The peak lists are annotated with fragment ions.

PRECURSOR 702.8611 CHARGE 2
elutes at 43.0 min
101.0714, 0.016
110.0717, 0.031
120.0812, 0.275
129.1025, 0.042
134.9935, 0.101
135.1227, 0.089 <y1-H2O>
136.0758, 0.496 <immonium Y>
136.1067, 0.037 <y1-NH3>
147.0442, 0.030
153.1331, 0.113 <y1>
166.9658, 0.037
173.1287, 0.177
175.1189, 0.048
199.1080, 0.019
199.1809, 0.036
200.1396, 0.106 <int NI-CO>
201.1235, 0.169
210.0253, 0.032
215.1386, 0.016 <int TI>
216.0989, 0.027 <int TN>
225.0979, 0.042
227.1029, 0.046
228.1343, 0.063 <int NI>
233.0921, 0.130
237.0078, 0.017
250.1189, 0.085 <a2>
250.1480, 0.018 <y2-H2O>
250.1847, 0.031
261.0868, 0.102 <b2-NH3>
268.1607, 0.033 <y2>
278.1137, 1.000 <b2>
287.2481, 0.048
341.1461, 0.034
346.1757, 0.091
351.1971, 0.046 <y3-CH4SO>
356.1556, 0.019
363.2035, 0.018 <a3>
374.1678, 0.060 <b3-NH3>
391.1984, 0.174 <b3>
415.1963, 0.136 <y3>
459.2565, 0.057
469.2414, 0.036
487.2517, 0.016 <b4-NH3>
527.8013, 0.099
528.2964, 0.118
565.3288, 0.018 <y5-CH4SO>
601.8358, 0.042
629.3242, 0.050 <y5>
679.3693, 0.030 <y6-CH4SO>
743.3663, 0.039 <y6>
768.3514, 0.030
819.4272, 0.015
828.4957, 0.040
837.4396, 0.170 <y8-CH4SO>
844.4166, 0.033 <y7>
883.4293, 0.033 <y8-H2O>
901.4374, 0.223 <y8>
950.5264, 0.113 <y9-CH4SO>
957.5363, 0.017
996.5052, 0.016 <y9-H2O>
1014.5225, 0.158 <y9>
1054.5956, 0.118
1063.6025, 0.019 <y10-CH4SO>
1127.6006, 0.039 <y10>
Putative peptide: YNILGTNTIM(ox)DK(+6) 99%
Calculated monoisotopic mass: 1403.7062 Da | Precursor mass error: +1.0 ppm | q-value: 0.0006 | Protein match: Heterogeneous nuclear ribonucleoprotein U (Hnrnpu, Q8VEK3) | Location: 501-512 | Precursor neutral mass: 1403.708 Da

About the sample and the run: The material is from Mus musculus. FLAG immunoprecipitation, SDS elution, SDS-PAGE with 5-7 gel slices per lane, trypsin digestion; nano reverse-phase C18 LC, LTQ-Orbitrap Velos with CID; SILAC light versus heavy (Lys6 or Lys8/Arg10) label swap. Recorded for this sample: material: embryonic stem cells; silac mix: Tet1 FLAG IP (light) vs empty vector IP (heavy). The protease used was trypsin. Spectra were recorded on LTQ Orbitrap Velos using HCD fragmentation.